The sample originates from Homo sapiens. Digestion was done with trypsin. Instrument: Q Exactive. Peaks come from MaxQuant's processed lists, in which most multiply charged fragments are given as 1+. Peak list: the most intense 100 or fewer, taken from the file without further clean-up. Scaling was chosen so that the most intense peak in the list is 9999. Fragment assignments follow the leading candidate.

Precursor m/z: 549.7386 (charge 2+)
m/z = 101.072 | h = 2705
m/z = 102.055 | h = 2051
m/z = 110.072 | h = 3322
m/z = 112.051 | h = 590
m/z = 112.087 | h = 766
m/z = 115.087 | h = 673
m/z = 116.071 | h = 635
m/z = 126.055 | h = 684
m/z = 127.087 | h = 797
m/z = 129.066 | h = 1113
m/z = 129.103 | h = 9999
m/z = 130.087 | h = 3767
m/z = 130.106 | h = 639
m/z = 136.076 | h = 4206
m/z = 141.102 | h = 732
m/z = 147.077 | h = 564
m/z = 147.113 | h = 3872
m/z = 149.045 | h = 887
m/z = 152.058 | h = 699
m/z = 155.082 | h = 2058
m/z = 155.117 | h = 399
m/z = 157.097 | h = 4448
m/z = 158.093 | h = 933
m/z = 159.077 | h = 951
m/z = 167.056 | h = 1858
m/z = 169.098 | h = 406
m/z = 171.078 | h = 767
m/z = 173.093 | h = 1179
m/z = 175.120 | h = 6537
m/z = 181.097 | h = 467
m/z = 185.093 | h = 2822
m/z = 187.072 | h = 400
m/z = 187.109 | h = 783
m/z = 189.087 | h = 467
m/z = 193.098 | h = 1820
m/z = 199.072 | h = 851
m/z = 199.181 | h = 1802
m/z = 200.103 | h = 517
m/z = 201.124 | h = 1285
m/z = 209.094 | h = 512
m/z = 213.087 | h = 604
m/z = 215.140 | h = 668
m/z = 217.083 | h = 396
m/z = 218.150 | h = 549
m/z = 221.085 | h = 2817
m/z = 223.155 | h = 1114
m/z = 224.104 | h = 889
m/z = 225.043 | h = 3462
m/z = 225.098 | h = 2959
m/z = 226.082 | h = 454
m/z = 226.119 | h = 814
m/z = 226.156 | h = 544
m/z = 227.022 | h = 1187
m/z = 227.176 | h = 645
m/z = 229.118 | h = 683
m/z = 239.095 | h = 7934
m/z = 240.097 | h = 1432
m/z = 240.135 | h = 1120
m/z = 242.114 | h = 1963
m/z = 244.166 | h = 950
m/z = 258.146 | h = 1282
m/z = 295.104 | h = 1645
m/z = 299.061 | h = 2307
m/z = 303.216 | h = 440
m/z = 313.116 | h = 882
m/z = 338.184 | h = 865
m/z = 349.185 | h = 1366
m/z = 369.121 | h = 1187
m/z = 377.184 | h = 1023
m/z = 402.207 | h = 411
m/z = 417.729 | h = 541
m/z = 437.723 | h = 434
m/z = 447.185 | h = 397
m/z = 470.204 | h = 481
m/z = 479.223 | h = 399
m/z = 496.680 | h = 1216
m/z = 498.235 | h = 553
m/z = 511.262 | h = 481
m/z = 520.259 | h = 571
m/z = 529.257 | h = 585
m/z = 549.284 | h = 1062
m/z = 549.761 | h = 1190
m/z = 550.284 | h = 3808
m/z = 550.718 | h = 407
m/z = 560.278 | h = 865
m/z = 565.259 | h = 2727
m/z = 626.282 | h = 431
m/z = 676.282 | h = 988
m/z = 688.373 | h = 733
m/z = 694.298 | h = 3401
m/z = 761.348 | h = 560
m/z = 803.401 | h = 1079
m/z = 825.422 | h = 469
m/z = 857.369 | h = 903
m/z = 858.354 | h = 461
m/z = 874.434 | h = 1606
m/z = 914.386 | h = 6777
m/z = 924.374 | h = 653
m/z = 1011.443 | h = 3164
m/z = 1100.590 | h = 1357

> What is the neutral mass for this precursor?
1097.463 Da; that is (m/z − 1.00728) times 2.

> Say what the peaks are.
y1 (175.12); y3 (349.19); y5 (565.26); y6 (694.30); y7 (857.37); y8 (914.39); y9 (1011.44); b2 (185.09); b3 (242.11); y1-17 (158.09); b3-18 (224.10); a2 (157.10); E immonium (102.06); R-17 immonium (112.09); Y immonium (136.08)

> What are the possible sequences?
SPGYESESSR [99%]